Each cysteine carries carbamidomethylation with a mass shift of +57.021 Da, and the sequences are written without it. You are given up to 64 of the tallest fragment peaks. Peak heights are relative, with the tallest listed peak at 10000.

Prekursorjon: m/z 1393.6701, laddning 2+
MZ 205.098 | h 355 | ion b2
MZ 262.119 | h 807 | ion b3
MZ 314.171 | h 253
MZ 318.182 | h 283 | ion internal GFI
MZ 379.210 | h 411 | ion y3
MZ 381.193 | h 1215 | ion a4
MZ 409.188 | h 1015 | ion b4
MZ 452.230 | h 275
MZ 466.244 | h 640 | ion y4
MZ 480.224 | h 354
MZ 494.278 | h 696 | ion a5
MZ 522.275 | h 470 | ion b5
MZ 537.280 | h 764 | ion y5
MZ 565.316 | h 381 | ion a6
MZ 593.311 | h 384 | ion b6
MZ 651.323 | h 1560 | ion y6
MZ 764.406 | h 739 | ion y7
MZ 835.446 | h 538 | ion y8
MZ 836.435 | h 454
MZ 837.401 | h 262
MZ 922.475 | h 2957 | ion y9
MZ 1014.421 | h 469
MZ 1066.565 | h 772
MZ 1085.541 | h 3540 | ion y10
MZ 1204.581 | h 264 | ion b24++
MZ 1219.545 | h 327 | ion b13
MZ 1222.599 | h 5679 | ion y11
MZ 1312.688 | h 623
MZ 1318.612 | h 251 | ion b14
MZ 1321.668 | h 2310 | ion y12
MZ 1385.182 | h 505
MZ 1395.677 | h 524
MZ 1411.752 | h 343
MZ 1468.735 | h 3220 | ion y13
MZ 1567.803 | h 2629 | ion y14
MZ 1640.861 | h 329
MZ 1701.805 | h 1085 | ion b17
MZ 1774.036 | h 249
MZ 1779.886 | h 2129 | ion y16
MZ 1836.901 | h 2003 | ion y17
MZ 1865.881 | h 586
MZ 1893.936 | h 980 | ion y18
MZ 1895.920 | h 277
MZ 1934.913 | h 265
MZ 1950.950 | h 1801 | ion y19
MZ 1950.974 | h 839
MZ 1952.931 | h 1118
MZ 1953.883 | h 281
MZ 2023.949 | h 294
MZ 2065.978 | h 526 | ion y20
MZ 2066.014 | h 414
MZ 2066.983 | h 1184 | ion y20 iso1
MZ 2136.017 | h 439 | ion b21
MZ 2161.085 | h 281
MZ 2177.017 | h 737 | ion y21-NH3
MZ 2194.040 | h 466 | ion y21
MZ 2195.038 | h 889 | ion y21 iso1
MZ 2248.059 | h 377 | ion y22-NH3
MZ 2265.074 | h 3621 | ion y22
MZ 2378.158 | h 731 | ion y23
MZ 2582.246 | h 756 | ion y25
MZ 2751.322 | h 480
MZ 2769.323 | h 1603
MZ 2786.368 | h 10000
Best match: GFGFIAQDGGGPDVFVHYSAINASGFR
Probability correct: 99%
Formula: C128H180N34O37 | Intensity explained: 69% | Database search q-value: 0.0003 | Protein match: Cold shock-like protein 7.0 (SRIMR7_21850, A0ABY3Z5G4) | Location: 14-40 | Measured neutral mass: 2785.326 Da

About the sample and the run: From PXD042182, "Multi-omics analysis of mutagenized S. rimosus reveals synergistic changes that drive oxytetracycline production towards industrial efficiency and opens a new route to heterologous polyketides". organism=Streptomyces rimosus subsp. rimosus. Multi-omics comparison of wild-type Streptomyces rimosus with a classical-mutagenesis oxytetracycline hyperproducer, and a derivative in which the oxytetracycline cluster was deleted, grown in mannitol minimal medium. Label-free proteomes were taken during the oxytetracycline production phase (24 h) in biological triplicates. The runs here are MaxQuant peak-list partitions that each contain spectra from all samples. Recorded for this sample: material: cells. Proteolytic enzyme: trypsin. The instrument was Q Exactive HF. Charge deconvolution was applied to those fragments whose charge was readable.